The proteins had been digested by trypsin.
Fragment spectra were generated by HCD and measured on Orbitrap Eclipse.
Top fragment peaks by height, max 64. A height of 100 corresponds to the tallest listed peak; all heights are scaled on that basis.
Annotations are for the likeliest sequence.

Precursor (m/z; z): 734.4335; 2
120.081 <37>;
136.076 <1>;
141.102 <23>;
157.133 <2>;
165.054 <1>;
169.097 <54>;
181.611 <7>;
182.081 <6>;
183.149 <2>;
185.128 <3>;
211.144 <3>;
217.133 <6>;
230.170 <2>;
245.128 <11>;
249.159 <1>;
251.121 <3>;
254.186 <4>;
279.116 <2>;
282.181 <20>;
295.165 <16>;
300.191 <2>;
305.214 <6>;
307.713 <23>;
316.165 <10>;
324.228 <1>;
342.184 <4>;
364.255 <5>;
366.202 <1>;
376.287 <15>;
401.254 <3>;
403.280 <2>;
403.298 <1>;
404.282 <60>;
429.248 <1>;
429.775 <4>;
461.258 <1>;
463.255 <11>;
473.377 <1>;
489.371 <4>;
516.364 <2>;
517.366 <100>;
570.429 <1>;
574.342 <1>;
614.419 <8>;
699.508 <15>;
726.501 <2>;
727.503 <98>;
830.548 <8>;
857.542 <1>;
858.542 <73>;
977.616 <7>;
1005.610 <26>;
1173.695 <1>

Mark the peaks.
182.081 y1, 295.165 y2, 366.202 y3, 463.255 y4, 404.282 b1, 517.366 b2, 614.419 b3, 727.503 b4, 858.542 b5, 1005.610 b6, 1173.695 b8, 376.287 a1, 489.371 a2, 699.508 a4, 830.548 a5, 977.616 a6, 141.102 PA-CO internal, 157.133 AL-CO internal, 169.097 PA internal, 183.149 LP-CO internal, 185.128 AL internal, 211.144 LP internal, 217.133 FP-CO internal, 245.128 FP internal, 251.121 MF-CO internal, 279.116 MF internal, 282.181 PAL internal, 316.165 FPA internal, 324.228 LPI internal, 342.184 PIM internal, 429.248 FPAL internal, 120.081 F immonium, 136.076 Y immonium, 305.214 cleaved tag

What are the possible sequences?
1. [TMTpro]-VLPIMFPALY: 99%

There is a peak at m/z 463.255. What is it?
The ion y4 gives the peak at m/z 463.255; it corresponds to the last 4 residues (PALY), charge 1+.

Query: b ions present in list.
b1, b2, b3, b4, b5, b6 and b8.

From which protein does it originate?
Serine/threonine-protein phosphatase 2A 56 kDa regulatory subunit delta isoform (PPP2R5D, Q14738), residues 442 to 451.